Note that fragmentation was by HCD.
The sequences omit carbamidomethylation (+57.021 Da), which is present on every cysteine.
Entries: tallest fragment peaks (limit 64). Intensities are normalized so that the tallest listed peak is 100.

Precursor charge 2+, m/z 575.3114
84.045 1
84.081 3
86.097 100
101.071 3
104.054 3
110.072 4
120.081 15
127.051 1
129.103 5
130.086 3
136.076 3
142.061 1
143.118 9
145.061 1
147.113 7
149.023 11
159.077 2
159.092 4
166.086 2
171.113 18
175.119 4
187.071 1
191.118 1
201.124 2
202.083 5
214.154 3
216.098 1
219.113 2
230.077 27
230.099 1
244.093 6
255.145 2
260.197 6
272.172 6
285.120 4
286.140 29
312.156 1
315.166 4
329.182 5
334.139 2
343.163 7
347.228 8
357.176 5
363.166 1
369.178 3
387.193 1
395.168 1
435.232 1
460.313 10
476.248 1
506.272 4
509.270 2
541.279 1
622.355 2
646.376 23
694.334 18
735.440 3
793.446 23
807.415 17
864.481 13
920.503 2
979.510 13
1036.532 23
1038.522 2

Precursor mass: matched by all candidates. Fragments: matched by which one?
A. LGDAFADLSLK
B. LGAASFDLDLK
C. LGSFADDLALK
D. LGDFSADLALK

A.

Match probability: 99%
Fragment matches:
m/z 84.081: imm(K-NH3)
m/z 86.097: imm(L/I)
m/z 120.081: imm(F)
m/z 129.103: y(1)-H2O
m/z 130.086: y(1)-NH3
m/z 143.118: a(2)
m/z 147.113: y(1)
m/z 159.077: DA-CO internal
m/z 171.113: b(2)
m/z 187.071: DA internal
m/z 191.118: AF-CO internal
m/z 201.124: LS internal
m/z 219.113: AF internal
m/z 244.093: GDA internal
m/z 260.197: y(2)
m/z 286.140: b(3)
m/z 329.182: a(4)
m/z 334.139: DAF internal
m/z 347.228: y(3)
m/z 357.176: b(4)
m/z 460.313: y(4)
m/z 646.376: y(6)
m/z 793.446: y(7)
m/z 864.481: y(8)
m/z 979.510: y(9)
m/z 1036.532: y(10)